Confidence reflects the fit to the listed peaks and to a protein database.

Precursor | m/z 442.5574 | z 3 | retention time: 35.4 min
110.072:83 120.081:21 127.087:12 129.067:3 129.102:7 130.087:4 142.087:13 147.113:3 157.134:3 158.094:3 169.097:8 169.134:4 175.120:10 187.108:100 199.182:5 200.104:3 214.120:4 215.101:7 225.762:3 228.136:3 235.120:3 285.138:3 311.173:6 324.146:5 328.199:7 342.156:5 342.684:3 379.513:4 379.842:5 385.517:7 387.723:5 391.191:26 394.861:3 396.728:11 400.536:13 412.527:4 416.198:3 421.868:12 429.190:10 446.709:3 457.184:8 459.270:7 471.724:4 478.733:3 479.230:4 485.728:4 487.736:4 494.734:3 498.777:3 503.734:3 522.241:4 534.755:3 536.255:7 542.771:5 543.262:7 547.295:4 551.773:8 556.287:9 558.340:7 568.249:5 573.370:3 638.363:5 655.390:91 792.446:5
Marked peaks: 175.12 (y1 +R); 459.27 (y4 +NIG); 558.34 (y5 +V); 655.39 (y6 +P); 328.20 (y6²⁺); 792.45 (y7 +H); 396.73 (y7²⁺); 498.78 (y9²⁺ +GF); 556.29 (y10²⁺ +D); 215.10 (b2 +DV); 158.09 (y1-NH3); 638.36 (y6-NH3); 187.11 (a2); 214.12 (int(VN)); 228.14 (int(NI)); 235.12 (int(HP)); 285.14 (int(FH)); 311.17 (int(PVN)); 342.16 (int(GFH)); 457.18 (int(DGFH)); 110.07 (immonium H); 120.08 (immonium F)
Sequence: DVDGFHPVNIGR (confidence 99%)
Share of listed intensity explained: 62%
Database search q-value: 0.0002
Observed mass: 1324.650 Da

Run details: The sample derives from Triticum aestivum. Sample conditions: material: protoplasts; genotype: transient expression of TaSGT1-GFP; treatment: bait TaSGT1-GFP; time: 16 h after transfection; extract: immunoprecipitation eluate. Peptides were produced with trypsin as the protease. Which fragmentation method? HCD.